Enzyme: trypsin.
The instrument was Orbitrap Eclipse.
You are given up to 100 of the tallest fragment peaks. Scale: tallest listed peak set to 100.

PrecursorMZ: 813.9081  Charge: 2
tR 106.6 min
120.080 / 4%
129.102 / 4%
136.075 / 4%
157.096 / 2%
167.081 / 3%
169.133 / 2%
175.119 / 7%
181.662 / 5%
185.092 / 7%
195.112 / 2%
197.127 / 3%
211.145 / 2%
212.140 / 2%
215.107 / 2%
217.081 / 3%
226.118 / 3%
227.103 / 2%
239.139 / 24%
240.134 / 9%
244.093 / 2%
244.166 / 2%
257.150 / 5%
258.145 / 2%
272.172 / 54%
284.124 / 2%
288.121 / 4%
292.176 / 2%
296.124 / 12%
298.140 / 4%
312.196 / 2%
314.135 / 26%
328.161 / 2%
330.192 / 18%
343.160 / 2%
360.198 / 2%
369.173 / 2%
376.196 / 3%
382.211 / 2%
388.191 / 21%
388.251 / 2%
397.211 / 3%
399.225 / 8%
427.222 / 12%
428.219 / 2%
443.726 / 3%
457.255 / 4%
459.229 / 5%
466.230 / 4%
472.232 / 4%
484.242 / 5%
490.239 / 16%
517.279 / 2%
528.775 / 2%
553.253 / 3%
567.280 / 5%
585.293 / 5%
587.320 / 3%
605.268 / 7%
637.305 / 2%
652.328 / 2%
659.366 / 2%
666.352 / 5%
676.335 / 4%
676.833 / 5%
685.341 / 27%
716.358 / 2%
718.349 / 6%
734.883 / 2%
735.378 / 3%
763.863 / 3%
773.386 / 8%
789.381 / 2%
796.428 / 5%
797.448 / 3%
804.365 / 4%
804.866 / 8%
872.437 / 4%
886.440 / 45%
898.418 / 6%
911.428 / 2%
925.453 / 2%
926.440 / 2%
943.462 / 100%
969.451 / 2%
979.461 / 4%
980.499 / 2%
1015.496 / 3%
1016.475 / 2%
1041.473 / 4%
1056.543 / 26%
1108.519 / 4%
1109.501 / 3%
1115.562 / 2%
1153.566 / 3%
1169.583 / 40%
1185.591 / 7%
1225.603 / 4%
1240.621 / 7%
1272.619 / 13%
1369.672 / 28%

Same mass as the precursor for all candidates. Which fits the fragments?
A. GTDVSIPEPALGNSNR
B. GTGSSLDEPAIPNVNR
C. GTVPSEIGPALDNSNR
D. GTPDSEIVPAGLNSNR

Final answer: C, GTVPSEIGPALDNSNR. Matched b and y ions per candidate: 4 for A, 2 for B, 18 for C and 4 for D.

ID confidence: secure
Fragment ions: 175.119 y1, 376.196 y3, 490.239 y4, 605.268 y5, 718.349 y6, 789.381 y7, 886.440 y8, 443.726 y8(2+), 943.462 y9, 472.232 y9(2+), 1056.543 y10, 528.775 y10(2+), 1185.591 y11, 1272.619 y12, 1369.672 y13, 685.341 y13(2+), 734.883 y14(2+), 258.145 b3, 925.453 y9-H2O, 926.440 y9-NH3, 676.335 y13-H2O(2+), 676.833 y13-NH3(2+), 240.134 b3-H2O, 666.352 b7-H2O, 157.096 PS-CO internal, 167.081 PS-H2O internal, 169.133 VP-CO internal, 185.092 PS internal, 197.127 VP internal, 217.081 SE internal, 226.118 GPA internal, 296.124 PSE-H2O internal, 314.135 PSE internal, 343.160 LDN internal, 397.211 EIGP internal, 427.222 PSEI internal, 484.242 PSEIG internal, 735.378 y14(2+) M+1